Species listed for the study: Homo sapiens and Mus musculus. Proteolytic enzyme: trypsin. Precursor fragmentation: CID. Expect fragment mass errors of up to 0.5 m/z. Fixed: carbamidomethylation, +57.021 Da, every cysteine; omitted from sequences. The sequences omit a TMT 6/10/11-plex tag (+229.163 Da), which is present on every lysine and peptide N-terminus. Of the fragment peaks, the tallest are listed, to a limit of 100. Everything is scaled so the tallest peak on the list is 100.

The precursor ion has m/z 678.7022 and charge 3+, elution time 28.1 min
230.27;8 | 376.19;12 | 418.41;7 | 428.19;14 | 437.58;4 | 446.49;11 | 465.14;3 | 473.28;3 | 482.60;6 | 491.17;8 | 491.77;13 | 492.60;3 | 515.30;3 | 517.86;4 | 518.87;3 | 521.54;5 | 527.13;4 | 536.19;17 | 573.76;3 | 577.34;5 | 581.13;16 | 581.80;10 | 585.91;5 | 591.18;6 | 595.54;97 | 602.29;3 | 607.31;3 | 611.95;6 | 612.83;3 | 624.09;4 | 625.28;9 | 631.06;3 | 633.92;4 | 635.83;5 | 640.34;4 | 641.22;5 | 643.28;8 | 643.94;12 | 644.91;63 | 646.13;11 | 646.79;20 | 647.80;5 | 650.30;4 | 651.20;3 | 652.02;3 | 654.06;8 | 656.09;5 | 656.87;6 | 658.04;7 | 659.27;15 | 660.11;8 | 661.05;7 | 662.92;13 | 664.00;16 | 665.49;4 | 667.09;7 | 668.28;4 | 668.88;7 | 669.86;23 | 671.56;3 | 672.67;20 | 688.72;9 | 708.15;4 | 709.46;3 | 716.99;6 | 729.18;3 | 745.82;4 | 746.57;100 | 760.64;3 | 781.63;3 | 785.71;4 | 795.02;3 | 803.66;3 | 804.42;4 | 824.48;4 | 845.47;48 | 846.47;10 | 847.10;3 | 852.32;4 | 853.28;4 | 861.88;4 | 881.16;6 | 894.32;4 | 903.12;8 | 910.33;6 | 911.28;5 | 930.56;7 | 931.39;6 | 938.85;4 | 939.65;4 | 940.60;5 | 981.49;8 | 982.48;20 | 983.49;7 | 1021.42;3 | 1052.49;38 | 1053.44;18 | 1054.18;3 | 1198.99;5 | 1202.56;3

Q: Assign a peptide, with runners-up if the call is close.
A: {"PTPSGPSGAAHVSGSQIVR": "99%"}

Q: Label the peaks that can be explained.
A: 515.30 [y4] | 602.29 [y5] | 659.27 [y6] | 746.57 [y7] | 845.47 [y8] | 982.48 [y9] | 428.19 [b2] | 853.28 [b7] | 910.33 [b8] | 981.49 [b9] | 1052.49 [b10] | 595.54 [b11^2] | 644.91 [b12^2] | 688.72 [b13^2] | 672.67 [p-H2O^3] | 660.11 [y6 13C] | 846.47 [y8 13C] | 983.49 [y9 13C]

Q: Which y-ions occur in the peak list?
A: y4, y5, y6, y7, y8 and y9.

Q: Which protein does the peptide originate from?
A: Presequence protease, mitochondrial (Pitrm1, Q8K411, Mus musculus), residues 821 to 839.

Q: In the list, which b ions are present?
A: b2, b7, b8, b9, b10, b11, b12 and b13.